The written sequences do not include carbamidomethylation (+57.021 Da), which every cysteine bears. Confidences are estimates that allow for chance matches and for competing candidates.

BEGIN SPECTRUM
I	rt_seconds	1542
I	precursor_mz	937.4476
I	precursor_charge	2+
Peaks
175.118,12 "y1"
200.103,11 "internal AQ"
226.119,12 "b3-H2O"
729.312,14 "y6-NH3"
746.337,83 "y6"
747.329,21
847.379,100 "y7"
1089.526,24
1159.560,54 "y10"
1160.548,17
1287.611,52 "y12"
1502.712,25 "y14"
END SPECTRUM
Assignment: ATAQSQGAAQITPSEEER [90%]
Modified residues: none
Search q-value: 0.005
Protein match: RRM domain-containing protein (PANT1444_LOCUS46, A0A7S0DUF5)
Protein positions: 111-128
Organism: Phaeocystis antarctica
Precursor neutral mass: 1872.881 Da
Order not fixed by the main ion series: A1-Q4, S5-Q6, G7-A8, A9-I11, P13-E17

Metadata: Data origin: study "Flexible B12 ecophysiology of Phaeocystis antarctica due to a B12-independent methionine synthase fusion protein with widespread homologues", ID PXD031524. Origin (species): Phaeocystis antarctica. The protease used was trypsin. MS/MS acquired on Q Exactive.